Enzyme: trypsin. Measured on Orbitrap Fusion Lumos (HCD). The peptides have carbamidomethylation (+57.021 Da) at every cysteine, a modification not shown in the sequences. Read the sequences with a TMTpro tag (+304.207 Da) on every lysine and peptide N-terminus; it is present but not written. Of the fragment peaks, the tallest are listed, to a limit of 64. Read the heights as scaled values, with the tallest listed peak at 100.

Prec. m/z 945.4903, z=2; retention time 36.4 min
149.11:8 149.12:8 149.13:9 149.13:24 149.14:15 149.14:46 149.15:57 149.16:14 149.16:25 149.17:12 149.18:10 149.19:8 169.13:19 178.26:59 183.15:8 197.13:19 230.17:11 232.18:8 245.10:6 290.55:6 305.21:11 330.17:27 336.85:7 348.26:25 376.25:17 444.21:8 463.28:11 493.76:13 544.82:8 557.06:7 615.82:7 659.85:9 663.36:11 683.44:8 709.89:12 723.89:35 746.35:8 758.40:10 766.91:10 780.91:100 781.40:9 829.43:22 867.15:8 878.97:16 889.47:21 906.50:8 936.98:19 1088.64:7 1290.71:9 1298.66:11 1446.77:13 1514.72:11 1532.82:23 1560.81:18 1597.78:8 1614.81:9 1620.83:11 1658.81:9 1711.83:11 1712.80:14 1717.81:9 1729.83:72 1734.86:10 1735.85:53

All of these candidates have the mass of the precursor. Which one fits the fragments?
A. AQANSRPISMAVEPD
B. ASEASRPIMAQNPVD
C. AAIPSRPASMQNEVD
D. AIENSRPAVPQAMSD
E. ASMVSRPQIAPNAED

B, namely ASEASRPIMAQNPVD. Matching the b and y ions to the spectrum gives 3 for A, 15 for B, 4 for C, 3 for D and 4 for E.

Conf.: 0.99
Annotated peaks: 330.17: y3 | 444.21: y4 | 1298.66: y12 | 1514.72: y14 | 376.25: b1 | 463.28: b2 | 663.36: b4 | 906.50: b6 | 659.85: b10²⁺ | 1446.77: b11 | 723.89: b11²⁺ | 1560.81: b12 | 780.91: b12²⁺ | 829.43: b13²⁺ | 878.97: b14²⁺ | 889.47: b6-NH3 | 493.76: b7-NH3²⁺ | 615.82: b9-NH3²⁺ | 348.26: a1 | 1532.82: a12 | 936.98: precursor-NH3²⁺ | 305.21: cleaved tag